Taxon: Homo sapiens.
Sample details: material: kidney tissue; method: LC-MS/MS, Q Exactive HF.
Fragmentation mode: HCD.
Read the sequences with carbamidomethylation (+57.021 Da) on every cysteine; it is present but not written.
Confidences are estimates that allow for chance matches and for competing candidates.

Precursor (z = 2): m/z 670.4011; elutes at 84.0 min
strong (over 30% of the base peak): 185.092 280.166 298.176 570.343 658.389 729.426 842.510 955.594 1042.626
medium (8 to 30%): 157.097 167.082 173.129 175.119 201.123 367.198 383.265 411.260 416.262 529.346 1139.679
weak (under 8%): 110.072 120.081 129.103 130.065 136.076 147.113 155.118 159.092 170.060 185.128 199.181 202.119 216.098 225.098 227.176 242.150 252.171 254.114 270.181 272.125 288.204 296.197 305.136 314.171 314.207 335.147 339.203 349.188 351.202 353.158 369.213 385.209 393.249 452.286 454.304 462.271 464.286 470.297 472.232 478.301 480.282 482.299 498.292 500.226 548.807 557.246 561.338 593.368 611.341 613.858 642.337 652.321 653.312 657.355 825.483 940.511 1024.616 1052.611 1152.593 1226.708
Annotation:
175.119	y1 +R
288.204	y2 +L
416.262	y3 +Q
529.346	y4 +L
658.389	y5 +E
729.426	y6 +A
842.510	y7 +L
955.594	y8 +I
478.301	y8++
1042.626	y9 +S
1139.679	y10 +P
570.343	y10++
1226.708	y11 +S
613.858	y11++
201.123	b2 +LS
298.176	b3 +P
385.209	b4 +S
498.292	b5 +I
825.483	y7-NH3
1024.616	y9-H2O
561.338	y10-H2O++
280.166	b3-H2O
367.198	b4-H2O
480.282	b5-H2O
593.368	b6-H2O
173.129	a2
270.181	a3
470.297	a5
157.097	int. SP-CO
167.082	int. SP-H2O
185.092	int. SP
185.128	int. LA
199.181	int. IL-CO
227.176	int. IL
242.150	int. LQ
254.114	int. SPS-H2O
272.125	int. SPS
296.197	int. SIL-H2O
314.171	int. LAE
314.207	int. SIL
411.260	int. PSIL
482.299	int. PSILA
611.341	int. PSILAE
Possible identities: {"LSPSILAELQLR": "very high"}
Modifications: none
Molecular formula: C60H106N16O18
Calculated mass: 1338.7871 Da
Precursor mass error: +0.4 ppm
Explained intensity: 86%
Backbone bonds with an ion: 11 of 11
Protein match: Serine protease HTRA2, mitochondrial (HTRA2, O43464)
Location: 369-380
Species: Homo sapiens
Precursor neutral mass: 1338.788 Da
Order not shown by the fragments: none